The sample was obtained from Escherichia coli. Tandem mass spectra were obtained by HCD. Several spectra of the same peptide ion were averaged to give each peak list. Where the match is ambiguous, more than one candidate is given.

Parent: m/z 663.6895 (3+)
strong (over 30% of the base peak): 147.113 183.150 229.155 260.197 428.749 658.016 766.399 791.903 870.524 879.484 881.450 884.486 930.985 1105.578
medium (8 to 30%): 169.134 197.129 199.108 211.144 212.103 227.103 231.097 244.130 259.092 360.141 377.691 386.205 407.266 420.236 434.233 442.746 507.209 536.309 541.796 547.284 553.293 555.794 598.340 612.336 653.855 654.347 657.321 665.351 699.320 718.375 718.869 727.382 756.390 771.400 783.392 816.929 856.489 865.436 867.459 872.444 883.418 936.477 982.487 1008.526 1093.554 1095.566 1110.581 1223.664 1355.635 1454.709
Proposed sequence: KVEERELPELTEEFIK
Reliability: very strong, 99%
PTMs: none | Theoretical neutral mass: 1988.0466 Da | Bond coverage: 13 of 15 | Residues the ladder does not order: E4-E6
Fragment assignments:
147.113	y1
199.108	int. PE-CO
211.144	b2-NH3
227.103	int. PE
231.097	int. TE
259.092	int. EE
260.197	y2
360.141	int. TEE
377.691	b6-NH3^2+
386.205	b6^2+
407.266	y3
434.233	b7-NH3^2+
442.746	b7^2+
507.209	int. TEEF
536.309	y4
547.284	b9-NH3^2+
553.293	y9^2+
555.794	b9^2+
612.336	b10^2+
653.855	b11-H2O^2+
654.347	b11-NH3^2+
658.016	precursor-NH3^3+
665.351	y5
699.320	int. PELTEE
718.375	b12-H2O^2+
718.869	b12-NH3^2+
727.382	b12^2+
766.399	y6
771.400	b6
783.392	b13-NH3^2+
791.903	b13^2+
816.929	y13^2+
856.489	a7
865.436	b14^2+
867.459	b7-NH3
872.444	y14-H2O^2+
879.484	y7
881.450	y14^2+
884.486	b7
930.985	y15^2+
1008.526	y8
1093.554	b9-NH3
1105.578	y9
1110.581	b9
1223.664	b10